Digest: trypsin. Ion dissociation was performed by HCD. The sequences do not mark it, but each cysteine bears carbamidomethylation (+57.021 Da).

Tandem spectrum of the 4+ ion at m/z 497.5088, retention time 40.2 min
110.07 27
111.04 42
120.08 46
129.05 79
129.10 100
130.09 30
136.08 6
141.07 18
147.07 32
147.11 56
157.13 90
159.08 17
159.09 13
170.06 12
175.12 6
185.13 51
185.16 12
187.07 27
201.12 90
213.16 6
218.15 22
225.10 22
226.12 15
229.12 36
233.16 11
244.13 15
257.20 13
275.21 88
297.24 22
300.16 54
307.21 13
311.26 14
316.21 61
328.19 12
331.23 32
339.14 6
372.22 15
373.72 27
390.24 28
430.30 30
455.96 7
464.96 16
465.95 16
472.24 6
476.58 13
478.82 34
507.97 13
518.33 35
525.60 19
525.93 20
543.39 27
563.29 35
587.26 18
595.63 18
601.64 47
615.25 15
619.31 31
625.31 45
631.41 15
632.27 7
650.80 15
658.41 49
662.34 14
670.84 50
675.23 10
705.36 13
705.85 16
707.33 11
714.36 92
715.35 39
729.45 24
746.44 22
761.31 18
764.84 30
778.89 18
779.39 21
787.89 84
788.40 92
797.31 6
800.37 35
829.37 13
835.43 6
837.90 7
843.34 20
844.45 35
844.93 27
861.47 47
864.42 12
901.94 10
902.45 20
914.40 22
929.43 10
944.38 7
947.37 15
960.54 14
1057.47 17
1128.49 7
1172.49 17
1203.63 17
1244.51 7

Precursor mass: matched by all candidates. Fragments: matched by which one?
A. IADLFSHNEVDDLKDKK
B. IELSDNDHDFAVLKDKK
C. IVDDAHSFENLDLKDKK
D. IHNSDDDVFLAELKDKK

Candidate A. Looking at matched b and y ions, we get 21 for A, 7 for B, 12 for C and 8 for D.

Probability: 0.99
Fragment matches: 147.11 [y1 +K] | 275.21 [y2 +K] | 390.24 [y3 +D] | 518.33 [y4 +K] | 631.41 [y5 +L] | 316.21 [y5++] | 746.44 [y6 +D] | 373.72 [y6++] | 861.47 [y7 +D] | 960.54 [y8 +V] | 1203.63 [y10 +NE] | 670.84 [y11++ +H] | 714.36 [y12++ +S] | 476.58 [y12+++] | 787.89 [y13++ +F] | 525.60 [y13+++] | 563.29 [y14+++ +L] | 601.64 [y15+++ +D] | 625.31 [y16+++ +A] | 185.13 [b2 +IA] | 300.16 [b3 +D] | 129.10 [y1-H2O] | 130.09 [y1-NH3] | 257.20 [y2-H2O] | 372.22 [y3-H2O] | 307.21 [y5-H2O++] | 662.34 [y11-NH3++] | 705.36 [y12-H2O++] | 705.85 [y12-NH3++] | 778.89 [y13-H2O++] | 779.39 [y13-NH3++] | 835.43 [y14-H2O++] | 157.13 [a2] | 159.08 [internal-AD-CO] | 187.07 [internal-AD] | 201.12 [internal-DL-CO] | 225.10 [internal-SH] | 229.12 [internal-DL] | 244.13 [internal-KD] | 339.14 [internal-SHN] | 472.24 [internal-DDLK] | 110.07 [imm H] | 120.08 [imm F] | 525.93 [y13+++ isotope] | 788.40 [y13++ isotope]